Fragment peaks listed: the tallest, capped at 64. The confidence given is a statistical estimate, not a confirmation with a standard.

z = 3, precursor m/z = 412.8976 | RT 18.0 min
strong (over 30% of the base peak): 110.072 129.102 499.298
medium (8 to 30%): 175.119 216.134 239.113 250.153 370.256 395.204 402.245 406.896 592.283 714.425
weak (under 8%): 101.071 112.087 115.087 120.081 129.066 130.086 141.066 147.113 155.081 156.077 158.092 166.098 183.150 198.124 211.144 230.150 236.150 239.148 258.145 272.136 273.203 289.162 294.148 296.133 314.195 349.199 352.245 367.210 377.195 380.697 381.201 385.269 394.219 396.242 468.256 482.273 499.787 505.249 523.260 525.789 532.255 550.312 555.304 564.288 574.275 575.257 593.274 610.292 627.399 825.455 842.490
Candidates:
1) HTGVQSKPINR	99%
Molecular formula: C52H89N19O16
Monoisotopic mass: 1235.6735 Da
Precursor error: -2.0 ppm
Share of listed intensity explained: 68%
Bond coverage: 10 of 10
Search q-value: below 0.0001
Stretches of unproven order: none
Peak labels: 101.07 -> Q immonium; 110.07 -> H immonium; 112.09 -> R-NH3 immonium; 158.09 -> y(1)-NH3; 175.12 -> y(1); 183.15 -> internal PI-CO; 198.12 -> internal SK-H2O; 211.14 -> internal PI; 216.13 -> internal SK; 239.11 -> b(2); 250.15 -> y(4)++; 258.15 -> internal TGV; 272.14 -> y(2)-NH3; 289.16 -> y(2); 296.13 -> b(3); 314.20 -> y(5)++; 349.20 -> y(6)-NH3++; 367.21 -> a(4); 377.20 -> b(4)-H2O; 395.20 -> b(4); 402.25 -> y(3); 406.90 -> parent-H2O+++; 482.27 -> y(4)-NH3; 499.30 -> y(4); 499.79 -> y(9)++; 505.25 -> b(5)-H2O; 523.26 -> b(5); 550.31 -> y(10)++; 592.28 -> b(6)-H2O; 593.27 -> b(6)-NH3; 610.29 -> b(6); 627.40 -> y(5); 714.43 -> y(6); 825.46 -> y(7)-NH3; 842.49 -> y(7)

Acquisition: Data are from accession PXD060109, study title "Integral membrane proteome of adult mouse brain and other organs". Biological source: Mus musculus. The digestion used trypsin.